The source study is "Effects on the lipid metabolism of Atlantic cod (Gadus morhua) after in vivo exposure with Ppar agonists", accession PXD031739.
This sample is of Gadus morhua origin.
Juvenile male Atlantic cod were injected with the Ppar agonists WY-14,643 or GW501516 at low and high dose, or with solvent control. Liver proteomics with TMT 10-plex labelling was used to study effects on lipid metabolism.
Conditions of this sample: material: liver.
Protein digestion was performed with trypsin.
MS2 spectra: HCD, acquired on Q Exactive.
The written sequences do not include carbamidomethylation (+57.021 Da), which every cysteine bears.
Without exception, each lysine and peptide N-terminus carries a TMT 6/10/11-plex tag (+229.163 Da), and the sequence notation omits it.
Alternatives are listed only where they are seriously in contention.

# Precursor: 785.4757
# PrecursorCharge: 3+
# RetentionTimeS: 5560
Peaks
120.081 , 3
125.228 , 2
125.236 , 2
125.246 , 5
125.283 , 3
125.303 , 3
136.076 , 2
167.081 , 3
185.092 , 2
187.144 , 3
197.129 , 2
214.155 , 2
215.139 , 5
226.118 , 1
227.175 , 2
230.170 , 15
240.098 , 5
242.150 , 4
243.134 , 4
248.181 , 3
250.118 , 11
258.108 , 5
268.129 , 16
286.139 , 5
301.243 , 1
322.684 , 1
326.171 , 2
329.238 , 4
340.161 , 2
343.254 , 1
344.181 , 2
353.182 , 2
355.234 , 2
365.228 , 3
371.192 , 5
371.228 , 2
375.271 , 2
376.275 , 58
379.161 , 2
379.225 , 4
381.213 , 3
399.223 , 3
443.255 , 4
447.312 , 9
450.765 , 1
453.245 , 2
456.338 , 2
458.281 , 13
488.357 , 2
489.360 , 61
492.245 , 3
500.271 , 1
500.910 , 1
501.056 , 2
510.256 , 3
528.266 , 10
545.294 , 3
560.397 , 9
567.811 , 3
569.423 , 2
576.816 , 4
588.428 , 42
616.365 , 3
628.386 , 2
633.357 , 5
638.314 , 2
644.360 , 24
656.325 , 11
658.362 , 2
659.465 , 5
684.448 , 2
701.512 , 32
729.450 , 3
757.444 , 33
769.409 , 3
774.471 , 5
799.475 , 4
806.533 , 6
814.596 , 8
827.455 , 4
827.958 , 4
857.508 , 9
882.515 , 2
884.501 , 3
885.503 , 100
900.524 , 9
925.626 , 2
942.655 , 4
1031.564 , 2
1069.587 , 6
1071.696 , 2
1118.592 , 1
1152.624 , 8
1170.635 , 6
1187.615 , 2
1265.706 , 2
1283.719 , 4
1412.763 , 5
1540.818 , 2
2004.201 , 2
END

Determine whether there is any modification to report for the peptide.
No, none to report.

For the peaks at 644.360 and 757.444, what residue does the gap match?
Spacing 113.084 -> leucine or isoleucine (L/I), residue mass 113.084.

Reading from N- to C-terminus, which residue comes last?
That is lysine (K).

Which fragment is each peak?
- y1, 376.275
- y2, 489.360
- y3, 588.428
- y4, 701.512
- y5, 814.596
- y6, 942.655
- y7, 1071.696
- b1, 329.238
- b2, 458.281
- b3, 644.360
- b4, 757.444
- b5, 885.503
- b7, 1069.587
- b8, 1170.635
- b9, 1283.719
- b10, 1412.763
- b11, 1540.818
- y6-NH3, 925.626
- b8-H2O, 1152.624
- b9-H2O, 1265.706
- a1, 301.243
- a3, 616.365
- a4, 729.450
- a5, 857.508
- internal PS-H2O, 167.081
- internal PS, 185.092
- internal TL-CO, 187.144
- internal TL-H2O, 197.129
- internal LQ-CO, 214.155
- internal TL, 215.139
- internal QP, 226.118
- internal LL, 227.175
- internal EQ-H2O, 240.098
- internal LQ, 242.150
- internal LE, 243.134
- internal EQ, 258.108
- internal PST-H2O, 268.129
- internal PST, 286.139
- internal TLE-H2O, 326.171
- internal TLE, 344.181
- internal LEQ-H2O, 353.182
- internal QLL, 355.234
- internal LEQ, 371.192
- internal PSTL, 399.223
- internal PSTLE, 528.266
- internal PSTLEQ, 656.325
- tag ion, 230.170

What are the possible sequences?
VEWLQPSTLEQLLVLK
Confidence: 0.99
Runners-up: none close

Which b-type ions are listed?
b1, b2, b3, b4, b5, b7, b8, b9, b10 and b11.

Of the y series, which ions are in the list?
y1, y2, y3, y4, y5, y6 and y7.

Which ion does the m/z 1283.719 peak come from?
The ion b9 accounts for m/z 1283.719: the first 9 residues (VEWLQPSTL), charge 1+.

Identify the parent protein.
FAD-binding PCMH-type domain-containing protein (A0A8C5FGT7), residues 191 to 206; number of other genes with the same peptide: 9.